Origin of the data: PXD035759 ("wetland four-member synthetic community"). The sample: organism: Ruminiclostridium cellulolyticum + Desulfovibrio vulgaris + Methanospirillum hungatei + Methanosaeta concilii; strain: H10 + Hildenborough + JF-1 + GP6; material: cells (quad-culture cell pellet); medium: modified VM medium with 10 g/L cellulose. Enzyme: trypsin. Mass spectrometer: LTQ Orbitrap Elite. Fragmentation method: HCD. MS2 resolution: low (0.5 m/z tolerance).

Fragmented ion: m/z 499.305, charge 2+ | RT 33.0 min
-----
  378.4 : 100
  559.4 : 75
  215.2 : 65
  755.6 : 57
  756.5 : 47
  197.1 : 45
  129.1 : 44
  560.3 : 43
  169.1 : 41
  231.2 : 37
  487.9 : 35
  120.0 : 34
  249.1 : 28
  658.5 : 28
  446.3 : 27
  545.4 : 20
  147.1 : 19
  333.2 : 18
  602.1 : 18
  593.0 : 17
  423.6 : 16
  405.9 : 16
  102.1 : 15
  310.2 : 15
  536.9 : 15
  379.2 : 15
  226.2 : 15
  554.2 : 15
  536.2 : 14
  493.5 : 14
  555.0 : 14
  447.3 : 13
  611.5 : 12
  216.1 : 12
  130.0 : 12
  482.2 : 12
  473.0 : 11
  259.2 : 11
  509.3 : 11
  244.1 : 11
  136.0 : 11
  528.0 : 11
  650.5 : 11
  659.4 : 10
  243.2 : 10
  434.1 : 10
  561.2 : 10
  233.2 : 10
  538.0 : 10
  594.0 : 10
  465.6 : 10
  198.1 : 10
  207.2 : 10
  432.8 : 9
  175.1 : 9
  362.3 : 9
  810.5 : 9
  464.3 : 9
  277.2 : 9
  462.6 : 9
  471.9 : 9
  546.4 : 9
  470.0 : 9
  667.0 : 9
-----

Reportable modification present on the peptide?
No.

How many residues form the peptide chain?
It contains 9 residues.

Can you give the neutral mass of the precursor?
996.595 Da, obtained as 2 × (m/z − 1.00728).

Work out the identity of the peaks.
y1 +R = 175.1, y3 +SA = 333.2, y4 +I = 446.3, y5 +L = 559.4, y6 +V = 658.5, y7 +P = 755.6, y7²⁺ = 378.4, b2 +EI = 243.2, a1 = 102.1, a2 = 215.2, y6 iso1 = 659.4

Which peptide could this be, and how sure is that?
- EIPVLISAR	98%

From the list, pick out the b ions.
b2.

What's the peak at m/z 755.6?
Ion y7 is the peak at m/z 755.6: the last 7 residues (PVLISAR), charge 1+.